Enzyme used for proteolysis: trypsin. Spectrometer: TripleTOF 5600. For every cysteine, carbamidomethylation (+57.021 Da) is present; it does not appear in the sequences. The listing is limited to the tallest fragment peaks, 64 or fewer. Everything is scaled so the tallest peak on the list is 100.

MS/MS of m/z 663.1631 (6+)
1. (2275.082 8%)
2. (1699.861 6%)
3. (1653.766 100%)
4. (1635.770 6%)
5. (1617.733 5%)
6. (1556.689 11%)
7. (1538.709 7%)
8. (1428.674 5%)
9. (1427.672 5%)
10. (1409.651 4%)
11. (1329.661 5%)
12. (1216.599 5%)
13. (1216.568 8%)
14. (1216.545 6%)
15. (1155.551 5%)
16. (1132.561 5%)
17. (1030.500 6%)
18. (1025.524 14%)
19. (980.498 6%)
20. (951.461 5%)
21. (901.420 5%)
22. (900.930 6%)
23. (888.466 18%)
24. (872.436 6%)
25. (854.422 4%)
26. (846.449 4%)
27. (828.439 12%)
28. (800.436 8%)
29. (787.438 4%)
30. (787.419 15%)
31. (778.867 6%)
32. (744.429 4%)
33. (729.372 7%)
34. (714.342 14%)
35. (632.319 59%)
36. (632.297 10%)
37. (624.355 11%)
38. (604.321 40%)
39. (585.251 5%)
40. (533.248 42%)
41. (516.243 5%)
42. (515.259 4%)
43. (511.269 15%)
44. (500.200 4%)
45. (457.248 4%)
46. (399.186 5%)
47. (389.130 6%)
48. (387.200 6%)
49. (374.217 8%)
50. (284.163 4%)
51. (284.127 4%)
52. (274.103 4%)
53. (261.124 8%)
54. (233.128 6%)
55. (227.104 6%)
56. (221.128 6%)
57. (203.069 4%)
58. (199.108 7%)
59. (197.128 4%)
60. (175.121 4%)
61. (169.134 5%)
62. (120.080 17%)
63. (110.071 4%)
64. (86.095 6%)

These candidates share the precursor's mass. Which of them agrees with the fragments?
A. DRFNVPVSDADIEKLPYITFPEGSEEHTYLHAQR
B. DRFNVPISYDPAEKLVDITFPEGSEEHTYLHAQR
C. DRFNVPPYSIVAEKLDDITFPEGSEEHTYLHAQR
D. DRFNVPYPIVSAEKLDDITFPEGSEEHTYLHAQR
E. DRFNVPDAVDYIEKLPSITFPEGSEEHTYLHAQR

Answer: A
Matching the b and y ions to the spectrum gives 24 for A, 18 for B, 18 for C, 18 for D and 18 for E.

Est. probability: 99%
Peak labels: imm(L/I) 86.095; imm(H) 110.071; imm(F) 120.080; internal VP-CO 169.134; y1 175.121; internal VP 197.128; internal PE-CO 199.108; internal SD 203.069; internal PE 227.104; internal PY-CO 233.128; internal PY 261.124; internal SDA 274.103; internal PEG 284.127; internal PVS 284.163; y3 374.217; internal SDAD 389.130; internal PVSD 399.186; internal PEGSE 500.200; y4 511.269; b4 533.248; internal PVSDAD 585.251; a5 604.321; y5 624.355; b5 632.319; y12²⁺ 714.342; b6 729.372; y13²⁺ 778.867; y6 787.419; b7 828.439; y7 888.466; y15²⁺ 900.930; y16²⁺ 951.461; b17²⁺ 980.498; y8 1025.524; b9 1030.500; b11 1216.568; b12 1329.661; y12-H2O 1409.651; y12 1427.672; y24-NH3²⁺ 1428.674; y13-H2O 1538.709; y13 1556.689; y14-H2O 1635.770; y14 1653.766; b15 1699.861; y19 2275.082